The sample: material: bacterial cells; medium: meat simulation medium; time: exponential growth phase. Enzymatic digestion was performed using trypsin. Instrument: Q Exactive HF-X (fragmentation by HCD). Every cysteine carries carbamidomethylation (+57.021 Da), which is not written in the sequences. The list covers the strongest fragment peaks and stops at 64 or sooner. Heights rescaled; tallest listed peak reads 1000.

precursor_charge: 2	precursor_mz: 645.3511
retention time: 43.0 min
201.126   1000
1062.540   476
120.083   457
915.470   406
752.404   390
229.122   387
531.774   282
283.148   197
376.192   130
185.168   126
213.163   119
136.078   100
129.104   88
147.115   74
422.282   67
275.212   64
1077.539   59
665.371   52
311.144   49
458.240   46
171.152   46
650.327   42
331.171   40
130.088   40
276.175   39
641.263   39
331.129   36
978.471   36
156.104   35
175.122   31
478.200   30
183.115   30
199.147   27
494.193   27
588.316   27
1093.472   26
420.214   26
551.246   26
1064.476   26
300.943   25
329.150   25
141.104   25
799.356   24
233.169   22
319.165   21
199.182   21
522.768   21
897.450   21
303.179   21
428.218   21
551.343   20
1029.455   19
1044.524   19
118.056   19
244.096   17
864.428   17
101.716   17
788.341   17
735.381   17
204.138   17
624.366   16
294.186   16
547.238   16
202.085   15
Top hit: IVVNDVVMTN(deam)GK
Estimated probability: 90%
Precursor mass error: +13.9 ppm
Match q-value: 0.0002
Protein's organism: Brochothrix thermosphacta
Measured neutral mass: 1288.688 Da
Residues the ladder does not order: I1-V2, D5-V6, V7-M8
Marked peaks:
201.126   1000 = ?
1062.540   476 = ?
120.083   457 = ?
915.470   406 = ?
752.404   390 = ?
229.122   387 = ?
531.774   282 = ?
283.148   197 = ?
376.192   130 = ?
185.168   126 = a2
213.163   119 = b2
136.078   100 = ?
129.104   88 = y1-H2O
147.115   74 = y1
422.282   67 = ?
275.212   64 = ?
1077.539   59 = y10
665.371   52 = ?
311.144   49 = ?
458.240   46 = ?
171.152   46 = ?
650.327   42 = y6
331.171   40 = ?
130.088   40 = y1-NH3
276.175   39 = ?
641.263   39 = ?
331.129   36 = ?
978.471   36 = y9
156.104   35 = ?
175.122   31 = ?
478.200   30 = ?
183.115   30 = ?
199.147   27 = ?
494.193   27 = ?
588.316   27 = ?
1093.472   26 = ?
420.214   26 = y4
551.246   26 = ?
1064.476   26 = ?
300.943   25 = ?
329.150   25 = ?
141.104   25 = ?
799.356   24 = ?
233.169   22 = ?
319.165   21 = y3
199.182   21 = ?
522.768   21 = ?
897.450   21 = ?
303.179   21 = ?
428.218   21 = ?
551.343   20 = ?
1029.455   19 = ?
1044.524   19 = ?
118.056   19 = ?
244.096   17 = ?
864.428   17 = y8
101.716   17 = ?
788.341   17 = ?
735.381   17 = ?
204.138   17 = y2
624.366   16 = ?
294.186   16 = ?
547.238   16 = ?
202.085   15 = ?